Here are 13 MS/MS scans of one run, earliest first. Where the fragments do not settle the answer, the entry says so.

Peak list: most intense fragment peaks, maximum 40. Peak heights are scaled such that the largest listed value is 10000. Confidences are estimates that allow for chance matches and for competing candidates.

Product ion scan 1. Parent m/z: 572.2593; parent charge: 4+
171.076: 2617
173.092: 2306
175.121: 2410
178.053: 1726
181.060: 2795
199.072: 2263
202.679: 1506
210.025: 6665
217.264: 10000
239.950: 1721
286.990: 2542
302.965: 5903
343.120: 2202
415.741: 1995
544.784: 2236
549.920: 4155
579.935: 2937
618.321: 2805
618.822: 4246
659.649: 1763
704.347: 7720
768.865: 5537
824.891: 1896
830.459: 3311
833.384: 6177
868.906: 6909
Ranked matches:
* ESGSSTAEEGDFSKGPIRC[Carbamidomethyl]DR selected as M+1 - 0.90
Cleavages seen: 7 of 20; Stretches of unproven order: E1-T6, G10-D11, S13-D20
Ions assigned: 175.121 y1 | 199.072 b2-H2O | 343.120 b4-H2O | 544.784 y9++ | 618.321 y10++ | 618.822 y10++ isotope | 704.347 y12++ | 768.865 y13++ | 833.384 y14++ | 868.906 y15++

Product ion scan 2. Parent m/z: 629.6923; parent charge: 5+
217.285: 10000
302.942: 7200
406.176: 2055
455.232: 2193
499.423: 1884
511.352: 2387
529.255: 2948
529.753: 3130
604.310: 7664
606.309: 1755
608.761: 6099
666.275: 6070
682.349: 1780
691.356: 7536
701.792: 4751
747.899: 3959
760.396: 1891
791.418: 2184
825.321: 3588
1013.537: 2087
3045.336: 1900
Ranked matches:
* EQNREKKPEELISC[Carbamidomethyl]ADC[Carbamidomethyl]GNSGHPSC[Carbamidomethyl]LK selected as M+1 - 0.90
Cleavages seen: 7 of 26; Stretches of unproven order: E1-L11, C17-H22, P23-K27
Ions assigned: 406.176 y11+++ | 604.310 y5 | 608.761 y11++ | 666.275 y12++ | 682.349 b11-H2O++ | 691.356 b11++ | 701.792 y13++ | 747.899 b12++ | 791.418 b13++ | 825.321 y15++

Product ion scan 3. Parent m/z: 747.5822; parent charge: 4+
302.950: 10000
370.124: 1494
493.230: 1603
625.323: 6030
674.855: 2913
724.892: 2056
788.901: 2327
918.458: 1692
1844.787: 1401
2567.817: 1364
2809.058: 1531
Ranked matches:
* SSTSGDTEEEEEEEVVPFSSDEQKRR selected as M+1 - 0.60
* other - 0.40
Ions assigned: 625.323 y10++ | 674.855 y11++ | 788.901 y13++ | 918.458 y7

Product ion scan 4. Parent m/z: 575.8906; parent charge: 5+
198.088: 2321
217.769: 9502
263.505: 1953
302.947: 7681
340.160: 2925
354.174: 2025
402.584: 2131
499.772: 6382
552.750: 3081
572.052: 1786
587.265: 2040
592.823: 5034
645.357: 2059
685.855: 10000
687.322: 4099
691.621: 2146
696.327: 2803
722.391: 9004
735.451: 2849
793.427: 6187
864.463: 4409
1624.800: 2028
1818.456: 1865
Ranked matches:
* WNTHGHVSNASISLGESVSDVAPTRPR selected as M+1 - 0.60
* other - 0.40
Ions assigned: 499.772 y9++ | 552.750 b10++ | 587.265 b11-H2O++ | 592.823 y11++ | 685.855 y13++ | 687.322 b13-H2O++ | 696.327 b13++

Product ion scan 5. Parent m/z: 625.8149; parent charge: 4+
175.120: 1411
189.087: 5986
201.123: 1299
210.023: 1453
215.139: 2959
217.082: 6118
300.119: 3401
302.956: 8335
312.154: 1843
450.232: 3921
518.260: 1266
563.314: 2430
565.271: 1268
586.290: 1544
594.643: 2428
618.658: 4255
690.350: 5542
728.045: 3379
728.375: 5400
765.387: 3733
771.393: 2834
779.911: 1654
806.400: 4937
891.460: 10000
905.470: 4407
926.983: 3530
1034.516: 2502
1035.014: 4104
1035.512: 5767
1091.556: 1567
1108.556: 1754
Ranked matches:
* TSELSEAPQKSLGHEVNELTSSR selected as M+1 - 0.99
Cleavages seen: 12 of 22; Stretches of unproven order: T1-S2, S5-E6, P8-G13, N17-E18, T20-S22
Ions assigned: 175.120 y1 | 189.087 b2 | 201.123 int(LS) | 215.139 int(LT) | 217.082 int(SE) | 300.119 b3-H2O | 450.232 y4 | 563.314 y5 | 586.290 y10++ | 594.643 y16+++ | 690.350 y19+++ | 728.045 y20+++ | 728.375 y20+++ isotope | 806.400 y7 | 891.460 y16++ | 905.470 y8 | 926.983 y17++ | 1034.516 y9 | 1035.014 y19++ | 1035.512 y19++ isotope | 1091.556 y20++

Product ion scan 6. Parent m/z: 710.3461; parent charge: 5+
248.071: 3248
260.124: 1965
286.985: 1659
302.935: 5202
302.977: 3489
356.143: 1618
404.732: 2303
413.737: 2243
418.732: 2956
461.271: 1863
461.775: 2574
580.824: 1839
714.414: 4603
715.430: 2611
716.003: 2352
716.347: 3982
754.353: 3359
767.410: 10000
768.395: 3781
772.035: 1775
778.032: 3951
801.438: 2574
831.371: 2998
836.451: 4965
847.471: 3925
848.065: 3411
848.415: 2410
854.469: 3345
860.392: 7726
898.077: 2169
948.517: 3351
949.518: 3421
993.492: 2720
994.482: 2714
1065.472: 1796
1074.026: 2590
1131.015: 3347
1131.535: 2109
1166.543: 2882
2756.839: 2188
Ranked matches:
* EKKPEELISC[Carbamidomethyl]ADC[Carbamidomethyl]GNSGHPSC[Carbamidomethyl]LKFSPELTVR selected as M+2 - 0.90
Cleavages seen: 11 of 30; Stretches of unproven order: E1-L7, G14-H18, P19-K23, P26-R31
Ions assigned: 248.071 int(SC[Carbamidomethyl]) | 356.143 int(PEE) | 418.732 b7-H2O++ | 714.414 y6 | 716.003 y19+++ | 754.353 y20+++ | 767.410 y13++ | 778.032 y21+++ | 801.438 y7 | 831.371 y22+++ | 836.451 b7-H2O | 854.469 b7 | 860.392 y23+++ | 898.077 y24+++ | 948.517 y8 | 949.518 b8-H2O | 993.492 y18++ | 1131.015 y20++ | 1166.543 y21++

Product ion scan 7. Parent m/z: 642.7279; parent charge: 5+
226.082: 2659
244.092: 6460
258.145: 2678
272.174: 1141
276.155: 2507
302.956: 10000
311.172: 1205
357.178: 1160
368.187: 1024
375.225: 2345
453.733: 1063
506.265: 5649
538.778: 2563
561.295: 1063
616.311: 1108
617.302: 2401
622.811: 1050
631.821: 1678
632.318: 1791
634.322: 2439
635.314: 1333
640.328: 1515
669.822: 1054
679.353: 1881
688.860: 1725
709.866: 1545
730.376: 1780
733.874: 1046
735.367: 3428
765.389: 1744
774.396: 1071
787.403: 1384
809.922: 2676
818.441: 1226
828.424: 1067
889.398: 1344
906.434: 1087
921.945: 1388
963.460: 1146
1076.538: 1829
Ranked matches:
* ENIPTDRHIWITAAKLEEANGNTQMVEK selected as M+1 - 0.95
Cleavages seen: 15 of 27; Stretches of unproven order: E1-N2, P4-H8, I11-A13, K15-A19, E27-K28
Ions assigned: 226.082 b2-H2O | 244.092 b2 | 258.145 y2-H2O | 276.155 y2 | 357.178 b3 | 368.187 y6++ | 375.225 y3 | 506.265 y4 | 538.778 b9++ | 616.311 y5-H2O | 617.302 y5-NH3 | 622.811 b10-H2O++ | 631.821 b10++ | 632.318 b10++ isotope | 634.322 y5 | 679.353 b11-H2O++ | 730.376 b19+++ | 735.367 y6 | 765.389 b13-H2O++ | 774.396 b13++ | 787.403 b21+++ | 809.922 b14++ | 889.398 y8-NH3 | 906.434 y8 | 963.460 b8 | 1076.538 b9

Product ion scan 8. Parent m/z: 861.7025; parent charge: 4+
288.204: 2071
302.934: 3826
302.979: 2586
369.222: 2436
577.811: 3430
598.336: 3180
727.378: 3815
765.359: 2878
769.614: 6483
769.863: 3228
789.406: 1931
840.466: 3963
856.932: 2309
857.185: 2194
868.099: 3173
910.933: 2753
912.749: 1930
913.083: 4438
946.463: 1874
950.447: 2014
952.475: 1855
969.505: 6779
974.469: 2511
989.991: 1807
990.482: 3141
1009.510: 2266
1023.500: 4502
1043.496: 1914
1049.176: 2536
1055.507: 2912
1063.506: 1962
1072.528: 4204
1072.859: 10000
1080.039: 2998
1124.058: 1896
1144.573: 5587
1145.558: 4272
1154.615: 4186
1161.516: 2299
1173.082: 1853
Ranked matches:
* LLAC[Carbamidomethyl]IASRPGQC[Carbamidomethyl]GRADGYVLEGKELEFYLR selected as M+2 - 0.90
Cleavages seen: 10 of 29; Stretches of unproven order: A3-V19, F27-Y28, L29-R30
Ions assigned: 288.204 y2 | 577.811 y9++ | 598.336 y4 | 727.378 y5 | 840.466 y6 | 856.932 p-NH3++++ | 857.185 p-NH3++++ isotope | 868.099 b24+++ | 952.475 y7-NH3 | 969.505 y7 | 1023.500 b19++ | 1072.528 y28+++ | 1072.859 y28+++ isotope | 1080.039 b20++ | 1144.573 b21++ | 1154.615 y9 | 1173.082 b22++

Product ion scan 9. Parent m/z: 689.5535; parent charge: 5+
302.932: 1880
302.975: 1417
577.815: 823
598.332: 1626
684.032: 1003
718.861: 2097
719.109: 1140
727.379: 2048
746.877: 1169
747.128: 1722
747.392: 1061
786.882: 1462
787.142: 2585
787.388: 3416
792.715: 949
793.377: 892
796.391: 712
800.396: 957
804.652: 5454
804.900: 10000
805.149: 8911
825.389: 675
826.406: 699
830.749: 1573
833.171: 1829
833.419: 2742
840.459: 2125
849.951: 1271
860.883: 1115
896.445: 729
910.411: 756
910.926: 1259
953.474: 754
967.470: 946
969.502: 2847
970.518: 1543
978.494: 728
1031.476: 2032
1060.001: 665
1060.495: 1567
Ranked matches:
* LLAC[Carbamidomethyl]IASRPGQC[Carbamidomethyl]GRADGYVLEGKELEFYLR selected as M+2 - 0.55
* LLAC[Carbamidomethyl]IASRPGQ[Deamidated]C[Carbamidomethyl]GRADGYVLEGKELEFYLR selected as M+1 - 0.05
* other - 0.40
Ions assigned (best match): 577.815 y9++ | 598.332 y4 | 727.379 y5 | 840.459 y6 | 969.502 y7

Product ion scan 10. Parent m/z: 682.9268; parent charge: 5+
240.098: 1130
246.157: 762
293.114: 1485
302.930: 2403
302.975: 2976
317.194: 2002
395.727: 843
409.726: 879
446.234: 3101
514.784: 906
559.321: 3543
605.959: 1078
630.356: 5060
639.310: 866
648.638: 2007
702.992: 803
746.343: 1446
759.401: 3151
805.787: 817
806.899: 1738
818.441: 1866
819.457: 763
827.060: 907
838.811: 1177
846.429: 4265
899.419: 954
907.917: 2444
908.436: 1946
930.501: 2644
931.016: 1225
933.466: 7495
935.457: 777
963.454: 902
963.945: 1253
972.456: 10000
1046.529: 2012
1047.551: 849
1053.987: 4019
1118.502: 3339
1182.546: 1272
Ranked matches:
* KAKVDEFPLC[Carbamidomethyl]GHMVSDEYEQLSSEALEAAR selected as M+1 - 0.99
Cleavages seen: 14 of 29; Stretches of unproven order: K1-F7, P8-V14, S15-E17, A29-R30
Ions assigned: 246.157 y2 | 293.114 int(EY) | 317.194 y3 | 409.726 b7++ | 446.234 y4 | 559.321 y5 | 630.356 y6 | 648.638 b17+++ | 702.992 b18+++ | 759.401 y7 | 806.899 b14++ | 818.441 b7 | 846.429 y8 | 899.419 y16++ | 933.466 y9 | 963.454 b17-H2O++ | 963.945 b17-NH3++ | 972.456 b17++ | 1053.987 b18++ | 1118.502 b19++ | 1182.546 b20++

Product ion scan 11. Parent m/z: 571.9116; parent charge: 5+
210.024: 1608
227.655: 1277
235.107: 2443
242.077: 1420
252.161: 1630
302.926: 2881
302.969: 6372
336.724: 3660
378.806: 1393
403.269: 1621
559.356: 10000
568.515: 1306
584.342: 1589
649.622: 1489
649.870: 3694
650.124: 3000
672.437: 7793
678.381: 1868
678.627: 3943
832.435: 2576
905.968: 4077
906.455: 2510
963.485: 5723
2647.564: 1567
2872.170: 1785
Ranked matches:
* GSDFDC[Carbamidomethyl]ELRLLIHQSLAGGIIGVKGAK selected as M+1 - 0.60
* other - 0.40
Ions assigned: 242.077 b3-H2O | 336.724 y7++ | 403.269 y4 | 559.356 y6 | 672.437 y7

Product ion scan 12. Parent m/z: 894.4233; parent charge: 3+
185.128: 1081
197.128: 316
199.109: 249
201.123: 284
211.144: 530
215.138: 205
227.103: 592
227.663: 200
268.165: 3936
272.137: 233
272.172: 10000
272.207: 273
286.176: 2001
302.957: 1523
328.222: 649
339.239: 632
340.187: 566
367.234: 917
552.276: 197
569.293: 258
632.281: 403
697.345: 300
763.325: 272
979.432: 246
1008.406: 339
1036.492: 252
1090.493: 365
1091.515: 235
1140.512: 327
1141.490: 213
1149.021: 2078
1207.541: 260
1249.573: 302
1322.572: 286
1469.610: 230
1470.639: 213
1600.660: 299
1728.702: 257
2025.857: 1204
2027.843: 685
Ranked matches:
* ALTVPELTQQMFDAKNMMAACDPR - 0.99
Cleavages seen: 13 of 23; Stretches of unproven order: A1-L2, P5-L7, T8-Q9, A14-K15, N16-M17, A19-D22, P23-R24
Ions assigned: 185.128 b2 | 197.128 int(VP) | 199.109 int(PE-CO) | 201.123 int(TV) | 215.138 int(LT) | 227.103 int(PE) | 268.165 b3-H2O | 272.172 y2 | 286.176 b3 | 340.187 int(PEL) | 367.234 b4-H2O | 569.293 int(PELTQ) | 632.281 y6 | 763.325 y7 | 979.432 y17++ | 1008.406 y9 | 1140.512 y20-NH3++ | 1149.021 y20++ | 1207.541 y11 | 1322.572 y12 | 1469.610 y13 | 1600.660 y14 | 1728.702 y15

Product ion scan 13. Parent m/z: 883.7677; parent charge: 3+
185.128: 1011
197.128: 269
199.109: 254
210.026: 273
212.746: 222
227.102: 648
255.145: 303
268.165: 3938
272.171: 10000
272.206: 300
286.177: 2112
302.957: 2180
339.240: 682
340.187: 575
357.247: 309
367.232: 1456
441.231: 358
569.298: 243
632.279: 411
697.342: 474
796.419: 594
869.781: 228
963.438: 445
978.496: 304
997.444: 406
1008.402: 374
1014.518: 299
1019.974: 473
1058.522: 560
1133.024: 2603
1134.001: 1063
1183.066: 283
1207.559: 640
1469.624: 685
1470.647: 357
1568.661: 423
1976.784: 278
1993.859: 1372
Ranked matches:
* ALTVPELTQQVFDAKNMMAACDPR - 0.90
Cleavages seen: 9 of 23; Stretches of unproven order: A1-L2, P5-E6, T8-V11, F12-K15, N16-M18, A19-D22, P23-R24
Ions assigned: 185.128 b2 | 197.128 int(VP) | 199.109 int(PE-CO) | 227.102 int(PE) | 255.145 y2-NH3 | 268.165 b3-H2O | 272.171 y2 | 286.177 b3 | 340.187 int(PEL) | 367.232 b4-H2O | 441.231 int(PELT) | 632.279 y6 | 963.438 y17++ | 1008.402 y9 | 1019.974 y18++ | 1133.024 y20++ | 1469.624 y13

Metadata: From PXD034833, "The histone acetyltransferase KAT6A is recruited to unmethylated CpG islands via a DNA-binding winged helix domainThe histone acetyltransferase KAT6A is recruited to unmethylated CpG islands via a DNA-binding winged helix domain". The sample derives from Homo sapiens. Affinity purification–mass spectrometry to identify interaction partners of the histone acetyltransferase KAT6A. FLAG-HA-tagged wild-type KAT6A, a winged helix WH1 KQ-AA DNA-binding mutant and a FLAG-HA-GFP control were stably expressed in HEK293 cells and immunoprecipitated, in biological triplicates. Digestion was done with trypsin. Note that the data were acquired on Q Exactive HF with HCD fragmentation.